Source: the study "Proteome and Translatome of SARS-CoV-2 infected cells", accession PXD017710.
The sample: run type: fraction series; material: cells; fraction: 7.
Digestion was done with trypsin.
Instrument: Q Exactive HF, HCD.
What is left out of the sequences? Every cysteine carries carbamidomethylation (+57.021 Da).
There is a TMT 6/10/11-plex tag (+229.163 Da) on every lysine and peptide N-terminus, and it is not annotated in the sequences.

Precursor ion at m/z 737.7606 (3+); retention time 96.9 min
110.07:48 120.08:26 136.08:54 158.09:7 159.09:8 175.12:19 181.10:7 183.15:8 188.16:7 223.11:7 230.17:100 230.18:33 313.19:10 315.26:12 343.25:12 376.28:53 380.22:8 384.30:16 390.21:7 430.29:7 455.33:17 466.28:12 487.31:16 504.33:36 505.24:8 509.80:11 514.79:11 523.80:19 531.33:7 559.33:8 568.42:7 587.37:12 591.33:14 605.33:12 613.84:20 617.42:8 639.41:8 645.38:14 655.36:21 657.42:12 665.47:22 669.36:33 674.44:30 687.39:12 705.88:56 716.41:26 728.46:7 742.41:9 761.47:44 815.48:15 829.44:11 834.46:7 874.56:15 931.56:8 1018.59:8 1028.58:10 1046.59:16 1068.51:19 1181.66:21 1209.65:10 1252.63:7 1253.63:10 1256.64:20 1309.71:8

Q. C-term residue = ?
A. That is lysine (K).

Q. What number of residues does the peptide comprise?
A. It has 15 residues.

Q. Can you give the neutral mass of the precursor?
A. Neutral mass = 3 × (m/z − 1.00728) = 2210.260 Da.

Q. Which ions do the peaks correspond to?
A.
- 136.08: immonium Y
- 230.17: tag ion
- 376.28: y1
- 380.22: b4++
- 487.31: y2-NH3
- 504.33: y2
- 514.79: b7-H2O++
- 523.80: b7++
- 605.33: b8++
- 617.42: y3
- 657.42: y4-NH3
- 669.36: b9++
- 674.44: y4
- 742.41: b4-NH3
- 761.47: y5
- 829.44: b5-NH3
- 874.56: y6
- 1018.59: a7
- 1028.58: b7-H2O
- 1046.59: b7
- 1181.66: a8
- 1209.65: b8

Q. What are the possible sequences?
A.
#1 MRLESLSYQLSGLQK: 99%